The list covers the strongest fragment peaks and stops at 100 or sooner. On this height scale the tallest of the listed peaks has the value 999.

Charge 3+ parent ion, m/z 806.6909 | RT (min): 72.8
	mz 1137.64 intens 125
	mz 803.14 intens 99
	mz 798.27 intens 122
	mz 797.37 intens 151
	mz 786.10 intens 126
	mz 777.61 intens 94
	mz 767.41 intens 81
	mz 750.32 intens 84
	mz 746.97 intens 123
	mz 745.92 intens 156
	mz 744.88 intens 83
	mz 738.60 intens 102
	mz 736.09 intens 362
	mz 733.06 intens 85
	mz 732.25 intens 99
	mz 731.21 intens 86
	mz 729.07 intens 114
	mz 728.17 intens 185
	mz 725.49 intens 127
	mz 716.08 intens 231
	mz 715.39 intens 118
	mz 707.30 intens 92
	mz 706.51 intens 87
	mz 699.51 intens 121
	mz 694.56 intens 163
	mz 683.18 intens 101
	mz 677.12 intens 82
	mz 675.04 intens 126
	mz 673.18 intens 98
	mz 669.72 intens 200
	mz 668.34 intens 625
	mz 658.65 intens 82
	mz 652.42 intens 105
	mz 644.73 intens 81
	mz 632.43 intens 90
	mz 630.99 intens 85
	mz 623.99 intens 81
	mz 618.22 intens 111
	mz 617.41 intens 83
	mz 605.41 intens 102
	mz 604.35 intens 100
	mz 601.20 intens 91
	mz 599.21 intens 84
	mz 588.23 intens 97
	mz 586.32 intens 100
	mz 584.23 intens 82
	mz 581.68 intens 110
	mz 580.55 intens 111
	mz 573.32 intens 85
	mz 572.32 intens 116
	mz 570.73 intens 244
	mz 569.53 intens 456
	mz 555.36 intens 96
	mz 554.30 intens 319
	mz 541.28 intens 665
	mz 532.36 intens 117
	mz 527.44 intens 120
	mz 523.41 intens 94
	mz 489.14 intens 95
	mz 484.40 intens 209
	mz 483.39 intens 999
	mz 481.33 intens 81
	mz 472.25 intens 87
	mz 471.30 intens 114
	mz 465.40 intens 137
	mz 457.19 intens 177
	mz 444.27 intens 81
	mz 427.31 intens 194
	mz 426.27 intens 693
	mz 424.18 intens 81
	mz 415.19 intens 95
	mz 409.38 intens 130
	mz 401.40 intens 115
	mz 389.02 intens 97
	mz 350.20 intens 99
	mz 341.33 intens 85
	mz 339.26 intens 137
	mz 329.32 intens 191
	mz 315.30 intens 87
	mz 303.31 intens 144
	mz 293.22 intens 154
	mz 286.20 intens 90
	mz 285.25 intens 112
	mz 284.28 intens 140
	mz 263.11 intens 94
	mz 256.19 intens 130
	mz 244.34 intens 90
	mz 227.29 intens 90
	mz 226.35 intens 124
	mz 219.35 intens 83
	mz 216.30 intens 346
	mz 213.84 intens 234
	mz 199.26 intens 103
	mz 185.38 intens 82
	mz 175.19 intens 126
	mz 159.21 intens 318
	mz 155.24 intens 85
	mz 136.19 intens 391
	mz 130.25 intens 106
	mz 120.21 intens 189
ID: SQSWDAAGWYEGPWENAGPPGR
Reliability: firm
PTMs: none; Elemental formula: C109H144N30O34; Backbone bonds with an ion: 12 of 21; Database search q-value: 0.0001; Observed mass: 2417.051 Da
Fragment annotation: y5 (483.39) | y4 (426.27) | y7 (668.34) | y11++ (569.53) | immonium Y (136.19) | b2 (216.30) | y6 (554.30) | immonium W (159.21) | y5 iso1 (484.40) | y4 iso1 (427.31) | y3 (329.32) | y8 (797.37) | y1 (175.19) | y11 (1137.64) | y13++ (715.39) | b5 (604.35) | y6 iso1 (555.36) | b4 (489.14)

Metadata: The sample material stems from Mus musculus. The study profiles the retinal proteome of three inherited retinal degeneration mouse models (rd10, RhoP23H/WT and Rpe65 knockout) against age- and sex-matched wild-type mice to find shared disease pathways and drug targets in retinitis pigmentosa. Cohorts were raised at two institutions and measured in three facilities with data-dependent or data-independent acquisition. The runs here are P23H heterozygous retinas from one data-dependent acquisition cohort. Recorded for this sample: material: retina; genotype: RhoP23H/WT heterozygous; health: retinitis pigmentosa model (autosomal dominant). Enzyme: trypsin. Run on Orbitrap Fusion Lumos, fragmented with HCD. The fragment scans are low resolution (about ±0.5 m/z).